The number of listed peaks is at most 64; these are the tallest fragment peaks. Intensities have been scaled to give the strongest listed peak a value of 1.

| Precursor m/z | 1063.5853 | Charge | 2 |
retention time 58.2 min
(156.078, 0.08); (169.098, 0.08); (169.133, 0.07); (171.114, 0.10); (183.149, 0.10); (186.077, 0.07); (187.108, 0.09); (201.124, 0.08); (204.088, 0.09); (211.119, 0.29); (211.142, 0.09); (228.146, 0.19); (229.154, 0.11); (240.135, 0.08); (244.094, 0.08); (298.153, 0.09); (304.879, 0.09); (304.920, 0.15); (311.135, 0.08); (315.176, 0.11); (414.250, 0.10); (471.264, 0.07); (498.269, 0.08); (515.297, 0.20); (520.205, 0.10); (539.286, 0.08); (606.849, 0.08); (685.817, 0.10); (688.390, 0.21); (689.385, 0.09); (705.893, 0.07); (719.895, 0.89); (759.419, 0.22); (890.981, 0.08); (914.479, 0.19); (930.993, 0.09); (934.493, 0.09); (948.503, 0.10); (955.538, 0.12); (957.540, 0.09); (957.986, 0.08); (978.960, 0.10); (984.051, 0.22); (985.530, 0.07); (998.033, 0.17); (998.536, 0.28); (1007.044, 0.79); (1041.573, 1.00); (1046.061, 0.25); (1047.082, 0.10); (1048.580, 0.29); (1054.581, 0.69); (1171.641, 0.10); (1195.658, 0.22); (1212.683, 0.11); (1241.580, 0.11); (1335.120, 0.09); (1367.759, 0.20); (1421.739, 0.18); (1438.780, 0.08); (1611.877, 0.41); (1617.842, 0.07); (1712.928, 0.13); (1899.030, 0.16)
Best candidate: ARSVTPFPVTRPEPVSSSVL, probability 99%
Mods: none
Monoisotopic mass: 2125.1532 Da
Share of listed intensity explained: 53%
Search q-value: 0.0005
Protein match: Uncharacterized protein (HERILL_LOCUS12711, A0A7R8YYK9)
Species: Hermetia illucens
Precursor neutral mass: 2125.156 Da
Annotation:
| m/z | ion |
|---|---|
| 169.098 | internal-SV-H2O |
| 187.108 | internal-SV |
| 201.124 | internal-VT |
| 211.119 | b2-NH3 |
| 228.146 | b2 |
| 298.153 | b3-NH3 |
| 315.176 | b3 |
| 414.250 | b4 |
| 498.269 | b5-NH3 |
| 515.297 | b5 |
| 606.849 | b11 2+ |
| 688.390 | y7 |
| 719.895 | b13 2+ |
| 759.419 | b7 |
| 914.479 | y9 |
| 948.503 | b18 2+ |
| 955.538 | b9 |
| 998.033 | b19 2+ |
| 998.536 | b19 2+ isotope |
| 1054.581 | parent-H2O 2+ |
| 1171.641 | y11 |
| 1195.658 | b11-NH3 |
| 1212.683 | b11 |
| 1367.759 | y13 |
| 1421.739 | b13-NH3 |
| 1438.780 | b13 |
| 1611.877 | y15 |
| 1712.928 | y16 |
| 1899.030 | y18 |

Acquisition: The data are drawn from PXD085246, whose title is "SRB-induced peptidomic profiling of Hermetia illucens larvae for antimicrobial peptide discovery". The sample was obtained from Hermetia illucens. Digestion enzyme: none used. MS2 spectra: HCD, acquired on Q Exactive HF-X.